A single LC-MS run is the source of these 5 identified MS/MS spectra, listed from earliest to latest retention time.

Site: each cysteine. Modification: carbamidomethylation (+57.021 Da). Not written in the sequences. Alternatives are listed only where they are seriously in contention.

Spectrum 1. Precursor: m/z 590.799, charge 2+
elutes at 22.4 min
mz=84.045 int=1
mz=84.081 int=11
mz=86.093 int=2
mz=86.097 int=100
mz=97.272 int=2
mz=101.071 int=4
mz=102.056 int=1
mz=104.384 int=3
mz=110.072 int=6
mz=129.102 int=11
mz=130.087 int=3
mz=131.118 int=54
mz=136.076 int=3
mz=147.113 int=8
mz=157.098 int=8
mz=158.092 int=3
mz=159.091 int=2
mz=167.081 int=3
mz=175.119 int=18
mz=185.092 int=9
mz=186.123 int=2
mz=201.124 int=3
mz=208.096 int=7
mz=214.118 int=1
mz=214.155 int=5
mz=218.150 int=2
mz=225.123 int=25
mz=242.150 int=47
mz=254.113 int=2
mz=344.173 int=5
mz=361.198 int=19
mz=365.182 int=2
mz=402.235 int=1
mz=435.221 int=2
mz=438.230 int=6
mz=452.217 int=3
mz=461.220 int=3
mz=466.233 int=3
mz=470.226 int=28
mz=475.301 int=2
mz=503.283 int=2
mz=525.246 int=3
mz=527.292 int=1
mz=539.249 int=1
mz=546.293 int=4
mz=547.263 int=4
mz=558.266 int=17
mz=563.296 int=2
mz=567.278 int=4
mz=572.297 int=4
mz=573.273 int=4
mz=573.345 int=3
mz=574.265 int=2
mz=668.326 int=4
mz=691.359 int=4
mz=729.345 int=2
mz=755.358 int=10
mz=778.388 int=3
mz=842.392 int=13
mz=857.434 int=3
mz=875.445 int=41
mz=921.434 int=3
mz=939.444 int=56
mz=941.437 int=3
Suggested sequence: LQPSSTTTM(+15.99)AK
ID confidence: near certain, 99%
PTMs: oxidation on M9; Taxon: Homo sapiens; Order not shown by the fragments: L1-Q2
Peak annotations:
mz=84.045 int=1 [imm Q-NH3]
mz=84.081 int=11 [imm K-NH3]
mz=86.093 int=2 [unknown]
mz=86.097 int=100 [imm L/I]
mz=97.272 int=2 [unknown]
mz=101.071 int=4 [imm Q]
mz=102.056 int=1 [unknown]
mz=104.384 int=3 [unknown]
mz=110.072 int=6 [unknown]
mz=129.102 int=11 [y(1)-H2O]
mz=130.087 int=3 [y(1)-NH3]
mz=131.118 int=54 [unknown]
mz=136.076 int=3 [unknown]
mz=147.113 int=8 [y(1)]
mz=157.098 int=8 [internal PS-CO]
mz=158.092 int=3 [unknown]
mz=159.091 int=2 [unknown]
mz=167.081 int=3 [internal PS-H2O]
mz=175.119 int=18 [unknown]
mz=185.092 int=9 [internal PS]
mz=186.123 int=2 [unknown]
mz=201.124 int=3 [y(2)-NH3]
mz=208.096 int=7 [unknown]
mz=214.118 int=1 [unknown]
mz=214.155 int=5 [a(2)]
mz=218.150 int=2 [y(2)]
mz=225.123 int=25 [b(2)-NH3]
mz=242.150 int=47 [b(2)]
mz=254.113 int=2 [unknown]
mz=344.173 int=5 [unknown]
mz=361.198 int=19 [unknown]
mz=365.182 int=2 [y(3)]
mz=402.235 int=1 [y(4)-CH4SO]
mz=435.221 int=2 [unknown]
mz=438.230 int=6 [y(9)-CH4SO²⁺]
mz=452.217 int=3 [unknown]
mz=461.220 int=3 [y(9)-H2O²⁺]
mz=466.233 int=3 [y(4)]
mz=470.226 int=28 [y(9)²⁺]
mz=475.301 int=2 [unknown]
mz=503.283 int=2 [y(5)-CH4SO]
mz=525.246 int=3 [y(10)-H2O²⁺]
mz=527.292 int=1 [unknown]
mz=539.249 int=1 [unknown]
mz=546.293 int=4 [unknown]
mz=547.263 int=4 [unknown]
mz=558.266 int=17 [unknown]
mz=563.296 int=2 [unknown]
mz=567.278 int=4 [y(5)]
mz=572.297 int=4 [unknown]
mz=573.273 int=4 [unknown]
mz=573.345 int=3 [unknown]
mz=574.265 int=2 [unknown]
mz=668.326 int=4 [y(6)]
mz=691.359 int=4 [y(7)-CH4SO]
mz=729.345 int=2 [unknown]
mz=755.358 int=10 [y(7)]
mz=778.388 int=3 [y(8)-CH4SO]
mz=842.392 int=13 [y(8)]
mz=857.434 int=3 [unknown]
mz=875.445 int=41 [y(9)-CH4SO]
mz=921.434 int=3 [y(9)-H2O]
mz=939.444 int=56 [y(9)]
mz=941.437 int=3 [unknown]

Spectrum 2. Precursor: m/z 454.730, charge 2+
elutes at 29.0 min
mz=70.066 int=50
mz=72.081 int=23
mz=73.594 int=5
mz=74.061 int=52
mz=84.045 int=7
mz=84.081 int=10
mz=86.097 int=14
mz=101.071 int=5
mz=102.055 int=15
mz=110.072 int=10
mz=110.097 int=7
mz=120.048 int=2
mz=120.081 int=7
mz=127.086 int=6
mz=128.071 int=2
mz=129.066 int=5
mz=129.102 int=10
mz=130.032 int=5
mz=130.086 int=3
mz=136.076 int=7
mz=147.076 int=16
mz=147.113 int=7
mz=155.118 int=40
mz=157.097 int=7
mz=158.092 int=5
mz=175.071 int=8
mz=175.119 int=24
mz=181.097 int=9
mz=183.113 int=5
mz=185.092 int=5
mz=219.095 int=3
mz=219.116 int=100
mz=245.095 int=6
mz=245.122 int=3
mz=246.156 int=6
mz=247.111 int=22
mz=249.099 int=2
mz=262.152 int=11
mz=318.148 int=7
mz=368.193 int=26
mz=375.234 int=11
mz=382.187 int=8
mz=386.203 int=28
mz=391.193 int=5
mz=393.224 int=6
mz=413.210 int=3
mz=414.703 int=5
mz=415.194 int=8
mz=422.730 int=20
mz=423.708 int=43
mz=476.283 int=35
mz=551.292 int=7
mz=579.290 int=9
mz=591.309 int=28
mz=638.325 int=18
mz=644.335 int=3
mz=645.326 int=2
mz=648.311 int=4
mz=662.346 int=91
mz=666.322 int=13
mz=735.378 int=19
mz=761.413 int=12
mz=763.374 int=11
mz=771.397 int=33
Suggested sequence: M(+15.99)VADTISR
ID confidence: near certain, 99%
PTMs: oxidation on M1; Taxon: Homo sapiens; Order not shown by the fragments: none
Peak annotations:
mz=70.066 int=50 [unknown]
mz=72.081 int=23 [imm V]
mz=73.594 int=5 [unknown]
mz=74.061 int=52 [imm T]
mz=84.045 int=7 [unknown]
mz=84.081 int=10 [unknown]
mz=86.097 int=14 [imm L/I]
mz=101.071 int=5 [unknown]
mz=102.055 int=15 [unknown]
mz=110.072 int=10 [unknown]
mz=110.097 int=7 [unknown]
mz=120.048 int=2 [a(1)]
mz=120.081 int=7 [unknown]
mz=127.086 int=6 [unknown]
mz=128.071 int=2 [unknown]
mz=129.066 int=5 [unknown]
mz=129.102 int=10 [unknown]
mz=130.032 int=5 [unknown]
mz=130.086 int=3 [unknown]
mz=136.076 int=7 [unknown]
mz=147.076 int=16 [unknown]
mz=147.113 int=7 [unknown]
mz=155.118 int=40 [unknown]
mz=157.097 int=7 [unknown]
mz=158.092 int=5 [y(1)-NH3]
mz=175.071 int=8 [unknown]
mz=175.119 int=24 [y(1)]
mz=181.097 int=9 [unknown]
mz=183.113 int=5 [b(2)-CH4SO]
mz=185.092 int=5 [unknown]
mz=219.095 int=3 [unknown]
mz=219.116 int=100 [a(2)]
mz=245.095 int=6 [unknown]
mz=245.122 int=3 [y(2)-NH3]
mz=246.156 int=6 [unknown]
mz=247.111 int=22 [b(2)]
mz=249.099 int=2 [unknown]
mz=262.152 int=11 [y(2)]
mz=318.148 int=7 [b(3)]
mz=368.193 int=26 [unknown]
mz=375.234 int=11 [y(3)]
mz=382.187 int=8 [unknown]
mz=386.203 int=28 [unknown]
mz=391.193 int=5 [unknown]
mz=393.224 int=6 [unknown]
mz=413.210 int=3 [unknown]
mz=414.703 int=5 [unknown]
mz=415.194 int=8 [unknown]
mz=422.730 int=20 [precursor-CH4SO²⁺]
mz=423.708 int=43 [unknown]
mz=476.283 int=35 [y(4)]
mz=551.292 int=7 [unknown]
mz=579.290 int=9 [unknown]
mz=591.309 int=28 [y(5)]
mz=638.325 int=18 [unknown]
mz=644.335 int=3 [y(6)-H2O]
mz=645.326 int=2 [y(6)-NH3]
mz=648.311 int=4 [unknown]
mz=662.346 int=91 [y(6)]
mz=666.322 int=13 [unknown]
mz=735.378 int=19 [unknown]
mz=761.413 int=12 [y(7)]
mz=763.374 int=11 [unknown]
mz=771.397 int=33 [unknown]
Probable second peptide in the scan: M(+15.99)PSGEFAR (2+), giving b(2) 245.095, y(2) 246.156, y(3) 393.224, y(5) 579.290, y(6) 666.322, y(7) 763.374

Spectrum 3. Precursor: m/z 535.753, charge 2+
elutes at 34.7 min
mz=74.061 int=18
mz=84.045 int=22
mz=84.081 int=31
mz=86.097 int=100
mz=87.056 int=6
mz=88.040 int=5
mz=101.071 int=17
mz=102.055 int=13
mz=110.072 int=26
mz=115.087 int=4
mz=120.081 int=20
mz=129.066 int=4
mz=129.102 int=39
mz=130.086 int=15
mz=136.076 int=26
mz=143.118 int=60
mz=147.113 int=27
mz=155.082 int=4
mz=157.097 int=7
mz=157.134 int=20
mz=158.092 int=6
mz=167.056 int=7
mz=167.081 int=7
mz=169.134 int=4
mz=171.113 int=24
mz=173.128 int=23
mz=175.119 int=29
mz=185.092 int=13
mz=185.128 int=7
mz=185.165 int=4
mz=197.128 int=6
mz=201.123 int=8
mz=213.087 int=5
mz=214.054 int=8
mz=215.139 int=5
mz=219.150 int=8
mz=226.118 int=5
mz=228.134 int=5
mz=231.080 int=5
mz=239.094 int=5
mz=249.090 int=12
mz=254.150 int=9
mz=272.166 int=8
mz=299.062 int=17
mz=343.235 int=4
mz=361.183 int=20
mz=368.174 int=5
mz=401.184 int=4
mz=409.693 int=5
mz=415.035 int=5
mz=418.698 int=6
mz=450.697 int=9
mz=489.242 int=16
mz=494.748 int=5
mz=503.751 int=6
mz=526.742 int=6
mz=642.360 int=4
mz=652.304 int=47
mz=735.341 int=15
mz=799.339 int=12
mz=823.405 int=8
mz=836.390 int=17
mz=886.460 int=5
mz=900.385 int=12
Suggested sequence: GLTM(+15.99)YQGER
ID confidence: near certain, 99%
PTMs: oxidation on M4; Taxon: Homo sapiens; Order not shown by the fragments: G1-L2, G7-E8
Peak annotations:
mz=74.061 int=18 [imm T]
mz=84.045 int=22 [imm E-H2O]
mz=84.081 int=31 [unknown]
mz=86.097 int=100 [imm L/I]
mz=87.056 int=6 [unknown]
mz=88.040 int=5 [unknown]
mz=101.071 int=17 [imm Q]
mz=102.055 int=13 [imm E]
mz=110.072 int=26 [unknown]
mz=115.087 int=4 [unknown]
mz=120.081 int=20 [unknown]
mz=129.066 int=4 [unknown]
mz=129.102 int=39 [unknown]
mz=130.086 int=15 [unknown]
mz=136.076 int=26 [imm Y]
mz=143.118 int=60 [a(2)]
mz=147.113 int=27 [unknown]
mz=155.082 int=4 [unknown]
mz=157.097 int=7 [unknown]
mz=157.134 int=20 [unknown]
mz=158.092 int=6 [y(1)-NH3]
mz=167.056 int=7 [unknown]
mz=167.081 int=7 [unknown]
mz=169.134 int=4 [unknown]
mz=171.113 int=24 [b(2)]
mz=173.128 int=23 [unknown]
mz=175.119 int=29 [y(1)]
mz=185.092 int=13 [unknown]
mz=185.128 int=7 [unknown]
mz=185.165 int=4 [unknown]
mz=197.128 int=6 [internal LT-H2O]
mz=201.123 int=8 [unknown]
mz=213.087 int=5 [unknown]
mz=214.054 int=8 [unknown]
mz=215.139 int=5 [internal LT]
mz=219.150 int=8 [unknown]
mz=226.118 int=5 [unknown]
mz=228.134 int=5 [unknown]
mz=231.080 int=5 [internal TM(+15.99)-H2O]
mz=239.094 int=5 [unknown]
mz=249.090 int=12 [internal TM(+15.99)]
mz=254.150 int=9 [b(3)-H2O]
mz=272.166 int=8 [unknown]
mz=299.062 int=17 [unknown]
mz=343.235 int=4 [unknown]
mz=361.183 int=20 [y(3)]
mz=368.174 int=5 [unknown]
mz=401.184 int=4 [b(4)-H2O]
mz=409.693 int=5 [unknown]
mz=415.035 int=5 [unknown]
mz=418.698 int=6 [y(7)-CH4SO²⁺]
mz=450.697 int=9 [y(7)²⁺]
mz=489.242 int=16 [y(4)]
mz=494.748 int=5 [unknown]
mz=503.751 int=6 [precursor-CH4SO²⁺]
mz=526.742 int=6 [precursor-H2O²⁺]
mz=642.360 int=4 [unknown]
mz=652.304 int=47 [y(5)]
mz=735.341 int=15 [y(6)-CH4SO]
mz=799.339 int=12 [y(6)]
mz=823.405 int=8 [unknown]
mz=836.390 int=17 [y(7)-CH4SO]
mz=886.460 int=5 [unknown]
mz=900.385 int=12 [y(7)]

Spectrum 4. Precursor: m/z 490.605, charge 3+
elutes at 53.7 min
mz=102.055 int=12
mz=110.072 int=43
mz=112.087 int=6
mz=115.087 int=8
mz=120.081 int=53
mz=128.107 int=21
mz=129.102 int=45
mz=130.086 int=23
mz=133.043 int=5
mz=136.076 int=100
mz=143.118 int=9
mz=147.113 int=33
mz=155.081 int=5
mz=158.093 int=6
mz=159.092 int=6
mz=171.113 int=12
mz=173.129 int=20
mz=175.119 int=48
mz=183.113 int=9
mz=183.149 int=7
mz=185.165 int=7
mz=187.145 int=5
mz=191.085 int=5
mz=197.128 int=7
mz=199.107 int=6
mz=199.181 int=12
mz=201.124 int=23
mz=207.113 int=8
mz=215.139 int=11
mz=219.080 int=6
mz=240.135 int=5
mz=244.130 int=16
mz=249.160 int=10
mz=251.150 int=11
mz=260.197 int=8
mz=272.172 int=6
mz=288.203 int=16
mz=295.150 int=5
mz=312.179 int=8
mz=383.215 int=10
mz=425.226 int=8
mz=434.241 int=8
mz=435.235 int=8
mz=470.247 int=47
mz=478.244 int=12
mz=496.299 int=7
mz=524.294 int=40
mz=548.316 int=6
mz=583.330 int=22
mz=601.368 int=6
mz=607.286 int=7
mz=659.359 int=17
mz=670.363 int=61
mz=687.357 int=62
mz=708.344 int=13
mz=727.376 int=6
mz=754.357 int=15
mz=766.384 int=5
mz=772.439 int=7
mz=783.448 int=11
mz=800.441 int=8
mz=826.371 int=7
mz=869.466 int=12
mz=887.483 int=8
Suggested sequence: NRPGVYISLSAHR
ID confidence: near certain, 99%
PTMs: none; Taxon: Homo sapiens; Order not shown by the fragments: N1-G4
Peak annotations:
mz=102.055 int=12 [unknown]
mz=110.072 int=43 [imm H]
mz=112.087 int=6 [imm R-NH3]
mz=115.087 int=8 [unknown]
mz=120.081 int=53 [unknown]
mz=128.107 int=21 [unknown]
mz=129.102 int=45 [unknown]
mz=130.086 int=23 [unknown]
mz=133.043 int=5 [unknown]
mz=136.076 int=100 [imm Y]
mz=143.118 int=9 [unknown]
mz=147.113 int=33 [unknown]
mz=155.081 int=5 [internal PG]
mz=158.093 int=6 [y(1)-NH3]
mz=159.092 int=6 [unknown]
mz=171.113 int=12 [unknown]
mz=173.129 int=20 [internal IS-CO]
mz=175.119 int=48 [y(1)]
mz=183.113 int=9 [internal IS-H2O]
mz=183.149 int=7 [unknown]
mz=185.165 int=7 [unknown]
mz=187.145 int=5 [unknown]
mz=191.085 int=5 [unknown]
mz=197.128 int=7 [unknown]
mz=199.107 int=6 [unknown]
mz=199.181 int=12 [unknown]
mz=201.124 int=23 [internal IS]
mz=207.113 int=8 [unknown]
mz=215.139 int=11 [unknown]
mz=219.080 int=6 [unknown]
mz=240.135 int=5 [unknown]
mz=244.130 int=16 [unknown]
mz=249.160 int=10 [unknown]
mz=251.150 int=11 [unknown]
mz=260.197 int=8 [unknown]
mz=272.172 int=6 [unknown]
mz=288.203 int=16 [unknown]
mz=295.150 int=5 [y(2)-NH3]
mz=312.179 int=8 [y(2)]
mz=383.215 int=10 [y(3)]
mz=425.226 int=8 [b(4)]
mz=434.241 int=8 [unknown]
mz=435.235 int=8 [b(8)-H2O²⁺]
mz=470.247 int=47 [y(4)]
mz=478.244 int=12 [unknown]
mz=496.299 int=7 [a(5)]
mz=524.294 int=40 [b(5)]
mz=548.316 int=6 [unknown]
mz=583.330 int=22 [y(5)]
mz=601.368 int=6 [unknown]
mz=607.286 int=7 [unknown]
mz=659.359 int=17 [a(6)]
mz=670.363 int=61 [y(6)]
mz=687.357 int=62 [b(6)]
mz=708.344 int=13 [unknown]
mz=727.376 int=6 [unknown]
mz=754.357 int=15 [unknown]
mz=766.384 int=5 [unknown]
mz=772.439 int=7 [unknown]
mz=783.448 int=11 [y(7)]
mz=800.441 int=8 [b(7)]
mz=826.371 int=7 [unknown]
mz=869.466 int=12 [b(8)-H2O]
mz=887.483 int=8 [unknown]

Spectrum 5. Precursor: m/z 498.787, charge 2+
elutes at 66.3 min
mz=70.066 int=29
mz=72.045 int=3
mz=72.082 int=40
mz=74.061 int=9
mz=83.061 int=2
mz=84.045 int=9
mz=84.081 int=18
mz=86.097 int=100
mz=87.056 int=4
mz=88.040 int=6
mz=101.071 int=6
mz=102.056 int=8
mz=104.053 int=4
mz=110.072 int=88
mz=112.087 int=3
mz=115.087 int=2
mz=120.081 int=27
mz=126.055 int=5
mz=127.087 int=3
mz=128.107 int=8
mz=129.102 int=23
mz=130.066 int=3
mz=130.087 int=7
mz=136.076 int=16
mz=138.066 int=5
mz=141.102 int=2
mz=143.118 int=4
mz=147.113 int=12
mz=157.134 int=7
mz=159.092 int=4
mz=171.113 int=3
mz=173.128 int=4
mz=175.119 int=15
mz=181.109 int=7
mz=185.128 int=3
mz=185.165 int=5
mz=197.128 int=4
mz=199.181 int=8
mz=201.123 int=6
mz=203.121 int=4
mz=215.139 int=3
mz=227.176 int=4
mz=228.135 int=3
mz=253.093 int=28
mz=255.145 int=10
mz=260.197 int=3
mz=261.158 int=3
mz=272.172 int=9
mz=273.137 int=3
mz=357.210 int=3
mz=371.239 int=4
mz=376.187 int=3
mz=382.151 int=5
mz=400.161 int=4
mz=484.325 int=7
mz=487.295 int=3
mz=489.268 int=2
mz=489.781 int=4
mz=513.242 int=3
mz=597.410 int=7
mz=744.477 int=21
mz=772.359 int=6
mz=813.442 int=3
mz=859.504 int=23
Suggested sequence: LGPCVVVPR
ID confidence: very likely, 90%
PTMs: only the fixed ones; Taxon: Homo sapiens; Order not shown by the fragments: L1-G2, P3-V6
Peak annotations:
mz=70.066 int=29 [imm P]
mz=72.045 int=3 [unknown]
mz=72.082 int=40 [imm V]
mz=74.061 int=9 [unknown]
mz=83.061 int=2 [unknown]
mz=84.045 int=9 [unknown]
mz=84.081 int=18 [unknown]
mz=86.097 int=100 [imm L/I]
mz=87.056 int=4 [unknown]
mz=88.040 int=6 [unknown]
mz=101.071 int=6 [unknown]
mz=102.056 int=8 [unknown]
mz=104.053 int=4 [unknown]
mz=110.072 int=88 [unknown]
mz=112.087 int=3 [imm R-NH3]
mz=115.087 int=2 [unknown]
mz=120.081 int=27 [unknown]
mz=126.055 int=5 [unknown]
mz=127.087 int=3 [unknown]
mz=128.107 int=8 [unknown]
mz=129.102 int=23 [unknown]
mz=130.066 int=3 [unknown]
mz=130.087 int=7 [unknown]
mz=136.076 int=16 [unknown]
mz=138.066 int=5 [unknown]
mz=141.102 int=2 [unknown]
mz=143.118 int=4 [a(2)]
mz=147.113 int=12 [unknown]
mz=157.134 int=7 [unknown]
mz=159.092 int=4 [unknown]
mz=171.113 int=3 [b(2)]
mz=173.128 int=4 [unknown]
mz=175.119 int=15 [y(1)]
mz=181.109 int=7 [unknown]
mz=185.128 int=3 [unknown]
mz=185.165 int=5 [unknown]
mz=197.128 int=4 [unknown]
mz=199.181 int=8 [unknown]
mz=201.123 int=6 [unknown]
mz=203.121 int=4 [unknown]
mz=215.139 int=3 [unknown]
mz=227.176 int=4 [unknown]
mz=228.135 int=3 [unknown]
mz=253.093 int=28 [unknown]
mz=255.145 int=10 [y(2)-NH3]
mz=260.197 int=3 [unknown]
mz=261.158 int=3 [unknown]
mz=272.172 int=9 [y(2)]
mz=273.137 int=3 [unknown]
mz=357.210 int=3 [unknown]
mz=371.239 int=4 [y(3)]
mz=376.187 int=3 [unknown]
mz=382.151 int=5 [unknown]
mz=400.161 int=4 [unknown]
mz=484.325 int=7 [unknown]
mz=487.295 int=3 [unknown]
mz=489.268 int=2 [unknown]
mz=489.781 int=4 [precursor-H2O²⁺]
mz=513.242 int=3 [unknown]
mz=597.410 int=7 [unknown]
mz=744.477 int=21 [unknown]
mz=772.359 int=6 [unknown]
mz=813.442 int=3 [unknown]
mz=859.504 int=23 [unknown]

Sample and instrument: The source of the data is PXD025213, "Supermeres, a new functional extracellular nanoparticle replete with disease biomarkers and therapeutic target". The sample under study is from Homo sapiens. Extracellular nanoparticles (small extracellular vesicles, non-vesicular fractions, exomeres and supermeres) were isolated from DiFi colorectal cancer cells by sequential ultracentrifugation and iodixanol gradients. Their proteomes were compared by LC-MS/MS to define the protein content of supermeres. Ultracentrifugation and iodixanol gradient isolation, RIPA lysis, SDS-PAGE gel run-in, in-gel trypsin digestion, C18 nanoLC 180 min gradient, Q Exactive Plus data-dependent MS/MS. The protease used was trypsin. Precursors were fragmented using HCD; instrument: Q Exactive Plus.